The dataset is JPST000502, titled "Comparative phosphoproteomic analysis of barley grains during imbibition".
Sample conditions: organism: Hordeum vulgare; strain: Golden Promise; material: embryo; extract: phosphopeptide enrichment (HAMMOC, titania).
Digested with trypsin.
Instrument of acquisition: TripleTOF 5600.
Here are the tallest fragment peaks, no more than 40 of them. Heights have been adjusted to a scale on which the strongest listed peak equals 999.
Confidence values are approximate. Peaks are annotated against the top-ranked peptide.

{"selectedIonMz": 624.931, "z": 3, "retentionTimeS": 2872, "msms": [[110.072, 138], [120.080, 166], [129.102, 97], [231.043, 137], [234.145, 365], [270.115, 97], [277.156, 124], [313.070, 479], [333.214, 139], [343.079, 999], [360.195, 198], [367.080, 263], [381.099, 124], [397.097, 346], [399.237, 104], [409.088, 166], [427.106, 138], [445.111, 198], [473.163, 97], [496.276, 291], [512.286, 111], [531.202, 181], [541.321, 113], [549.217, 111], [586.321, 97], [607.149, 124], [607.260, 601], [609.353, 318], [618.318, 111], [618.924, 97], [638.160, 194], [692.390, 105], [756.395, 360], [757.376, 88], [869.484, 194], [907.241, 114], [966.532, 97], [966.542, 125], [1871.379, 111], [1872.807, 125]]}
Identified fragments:
y2 234.145
y3 333.214
y4 496.276
y5 609.353
y6 756.395
y7 869.484
y8 966.532
y9 2+ 512.286
y11 2+ 618.318
b3 638.160
b6 907.241
y1-H2O 129.102
y11-CH4SO 2+ 586.321
p-H2O 3+ 618.924
Likeliest peptide: NC(gsh)DPDGPLM(ox)LYVSK (85%); something else (15%)
PTMs: glutathionylation on C2 and oxidation on M9 | Monoisotopic mass: 1871.7740 Da | Intensity explained: 32% | Cleavages seen: 9 of 13 | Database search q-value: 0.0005 | Stretches of unproven order: N1-D3, P4-D5, S13-K14